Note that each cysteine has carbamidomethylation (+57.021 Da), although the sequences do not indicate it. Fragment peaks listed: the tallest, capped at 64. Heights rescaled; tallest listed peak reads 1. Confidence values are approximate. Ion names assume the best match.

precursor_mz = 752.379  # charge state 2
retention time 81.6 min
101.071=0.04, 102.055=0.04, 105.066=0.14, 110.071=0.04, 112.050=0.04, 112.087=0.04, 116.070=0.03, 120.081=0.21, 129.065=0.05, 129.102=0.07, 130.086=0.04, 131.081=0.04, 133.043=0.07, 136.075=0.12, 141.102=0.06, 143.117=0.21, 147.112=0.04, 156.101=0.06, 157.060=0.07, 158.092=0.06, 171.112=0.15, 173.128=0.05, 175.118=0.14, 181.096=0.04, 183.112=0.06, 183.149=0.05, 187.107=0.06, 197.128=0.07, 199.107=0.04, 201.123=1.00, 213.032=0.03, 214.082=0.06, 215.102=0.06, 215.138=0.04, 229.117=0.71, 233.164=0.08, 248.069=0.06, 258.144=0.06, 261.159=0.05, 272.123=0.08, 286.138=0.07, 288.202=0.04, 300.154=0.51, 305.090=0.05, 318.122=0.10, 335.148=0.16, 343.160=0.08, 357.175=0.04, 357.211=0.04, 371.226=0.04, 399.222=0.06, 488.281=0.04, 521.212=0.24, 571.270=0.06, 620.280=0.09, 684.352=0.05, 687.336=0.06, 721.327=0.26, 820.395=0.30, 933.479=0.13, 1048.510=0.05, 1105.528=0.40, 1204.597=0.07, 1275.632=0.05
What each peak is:
| m/z | ion |
|---|---|
| 175.118 | y1 +R |
| 335.148 | y2 +C |
| 521.212 | y4 +GE |
| 620.280 | y5 +V |
| 721.327 | y6 +T |
| 820.395 | y7 +V |
| 933.479 | y8 +I |
| 1048.510 | y9 +D |
| 1105.528 | y10 +G |
| 1204.597 | y11 +V |
| 1275.632 | y12 +A |
| 229.117 | b2 +DI |
| 300.154 | b3 +A |
| 399.222 | b4 +V |
| 571.270 | b6 +GD |
| 684.352 | b7 +I |
| 158.092 | y1-NH3 |
| 318.122 | y2-NH3 |
| 201.123 | a2 |
| 371.226 | a4 |
| 143.117 | internal AV-CO |
| 171.112 | internal AV |
| 258.144 | internal TVG |
| 272.123 | internal VGD |
| 286.138 | internal GDI |
| 343.160 | internal AVGD |
| 357.211 | internal VTVG |
| 102.055 | E immonium |
| 112.087 | R-NH3 immonium |
| 133.043 | C(cam) immonium |
Assignment: DIAVGDIVTVGECR
How sure: secure, 99%
Alternatives: none in contention
Modifications: only the fixed ones | Explained intensity: 72% | Backbone bonds with an ion: 11 of 13 | From protein: Small ribosomal subunit protein uS17 (bma-rps-11, A0A0J9XUF9) | Species: Brugia malayi

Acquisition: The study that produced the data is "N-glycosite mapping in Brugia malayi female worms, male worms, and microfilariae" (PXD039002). The origin of the sample is Brugia malayi. Sample conditions: material: microfilariae; time: microfilariae; treatment: PNGase F deglycosylation in 18O water; extract: total tryptic peptides (no enrichment). Digestion: trypsin. Note that the data were acquired on Q Exactive with HCD fragmentation.